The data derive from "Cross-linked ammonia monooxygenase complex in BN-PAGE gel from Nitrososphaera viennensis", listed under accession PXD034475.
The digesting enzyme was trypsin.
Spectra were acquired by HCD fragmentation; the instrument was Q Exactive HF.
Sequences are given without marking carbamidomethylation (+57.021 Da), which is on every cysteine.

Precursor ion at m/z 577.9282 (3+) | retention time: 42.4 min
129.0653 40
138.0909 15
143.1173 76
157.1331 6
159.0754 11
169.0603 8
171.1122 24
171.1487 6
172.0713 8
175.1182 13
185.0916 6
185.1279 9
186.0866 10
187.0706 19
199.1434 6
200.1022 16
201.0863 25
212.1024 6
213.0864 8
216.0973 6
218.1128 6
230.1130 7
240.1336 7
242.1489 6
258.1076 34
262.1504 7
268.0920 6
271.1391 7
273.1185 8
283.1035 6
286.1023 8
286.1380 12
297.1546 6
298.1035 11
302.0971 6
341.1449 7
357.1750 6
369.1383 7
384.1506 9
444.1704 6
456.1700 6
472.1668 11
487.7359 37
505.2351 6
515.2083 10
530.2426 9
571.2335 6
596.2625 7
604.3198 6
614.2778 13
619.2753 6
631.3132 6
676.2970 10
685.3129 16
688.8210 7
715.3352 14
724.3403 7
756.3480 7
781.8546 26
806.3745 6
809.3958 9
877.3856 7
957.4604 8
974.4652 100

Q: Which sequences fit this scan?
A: GAEGEAVAAQTGAETNGQA
Confidence: 99%

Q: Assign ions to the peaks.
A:
- b2, 129.0653
- y2-H2O, 200.1022
- y2-NH3, 201.0863
- y2, 218.1128
- a3, 230.1130
- internal AVA, 242.1489
- b3, 258.1076
- internal AAQ, 271.1391
- internal TNG, 273.1185
- b5, 444.1704
- b6, 515.2083
- b7-H2O, 596.2625
- b7, 614.2778
- b8, 685.3129
- b9, 756.3480
Probably co-isolated: AVDADTSVPASDKWDR (3+, m/z 578.27): b2 171.1122, y1 175.1182, b3 286.1380, b4 357.1750, y4 604.3198, y6 806.3745, y8 974.4652